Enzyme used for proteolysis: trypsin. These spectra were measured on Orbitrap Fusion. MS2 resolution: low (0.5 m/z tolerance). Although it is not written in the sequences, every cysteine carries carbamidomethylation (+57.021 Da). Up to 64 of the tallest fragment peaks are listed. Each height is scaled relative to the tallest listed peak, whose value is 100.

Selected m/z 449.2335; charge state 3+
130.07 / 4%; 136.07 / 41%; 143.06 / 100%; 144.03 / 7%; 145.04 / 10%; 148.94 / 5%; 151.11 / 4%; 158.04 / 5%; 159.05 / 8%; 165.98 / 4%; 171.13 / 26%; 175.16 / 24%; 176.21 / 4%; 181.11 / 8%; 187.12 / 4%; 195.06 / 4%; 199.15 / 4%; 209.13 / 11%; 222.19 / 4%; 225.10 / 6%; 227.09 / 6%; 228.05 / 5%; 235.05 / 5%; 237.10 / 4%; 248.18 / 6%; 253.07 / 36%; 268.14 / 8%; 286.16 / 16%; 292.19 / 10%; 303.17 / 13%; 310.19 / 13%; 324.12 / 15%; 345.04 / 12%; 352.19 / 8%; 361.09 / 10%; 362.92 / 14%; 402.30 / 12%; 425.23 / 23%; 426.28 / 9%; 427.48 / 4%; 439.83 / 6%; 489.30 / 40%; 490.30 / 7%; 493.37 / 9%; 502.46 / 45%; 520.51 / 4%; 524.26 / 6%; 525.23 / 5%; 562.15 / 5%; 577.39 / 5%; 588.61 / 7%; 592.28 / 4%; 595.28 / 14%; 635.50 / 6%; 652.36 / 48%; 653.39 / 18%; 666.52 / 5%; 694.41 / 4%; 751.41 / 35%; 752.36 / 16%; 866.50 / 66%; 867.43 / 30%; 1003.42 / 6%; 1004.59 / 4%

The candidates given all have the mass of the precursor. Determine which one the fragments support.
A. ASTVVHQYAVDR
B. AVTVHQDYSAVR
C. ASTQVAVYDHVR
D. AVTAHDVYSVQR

Chosen: D (AVTAHDVYSVQR).

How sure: firm
Labelled peaks:
175.16 y1 +R
303.17 y2 +Q
402.30 y3 +V
489.30 y4 +S
652.36 y5 +Y
751.41 y6 +V
866.50 y7 +D
1003.42 y8 +H
502.46 y8(2+)
171.13 b2 +AV
595.28 b6
694.41 b7 +V
286.16 y2-NH3
493.37 y8-H2O(2+)
143.06 a2
136.07 immonium Y
490.30 y4 13C
653.39 y5 13C
752.36 y6 13C
867.43 y7 13C
1004.59 y8 13C